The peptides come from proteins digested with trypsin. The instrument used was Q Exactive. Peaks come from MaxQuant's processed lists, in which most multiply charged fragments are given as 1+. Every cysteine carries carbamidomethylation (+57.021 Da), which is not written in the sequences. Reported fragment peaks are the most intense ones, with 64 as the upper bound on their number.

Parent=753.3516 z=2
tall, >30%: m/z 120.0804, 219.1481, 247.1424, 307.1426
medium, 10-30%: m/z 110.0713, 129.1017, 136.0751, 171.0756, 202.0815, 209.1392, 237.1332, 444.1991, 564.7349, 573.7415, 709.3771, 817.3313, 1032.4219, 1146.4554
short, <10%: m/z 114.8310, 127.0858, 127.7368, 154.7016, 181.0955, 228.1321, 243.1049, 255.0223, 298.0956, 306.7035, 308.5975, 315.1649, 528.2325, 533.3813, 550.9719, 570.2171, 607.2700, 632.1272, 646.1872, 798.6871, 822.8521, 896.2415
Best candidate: FVINSQNCVHCK, very strong
Chemical formula: C63H100N20O19S2
Calculated monoisotopic mass: 1504.6915 Da
Share of listed intensity explained: 78%
Observed mass: 1504.689 Da
Matched peaks: 219.1481 -> a2, 120.0804 -> F immonium, 247.1424 -> b2, 307.1426 -> y2, 444.1991 -> y3, 110.0713 -> H immonium, 129.1017 -> y1-18, 209.1392 -> internal VH-28, 237.1332 -> internal VH, 1146.4554 -> y9, 1032.4219 -> y8, 817.3313 -> y6, 564.7349 -> y9-18(2+), 202.0815 -> internal NS, 573.7415 -> y9(2+), 228.1321 -> internal IN, 298.0956 -> internal HC, 315.1649 -> internal INS, 243.1049 -> internal QN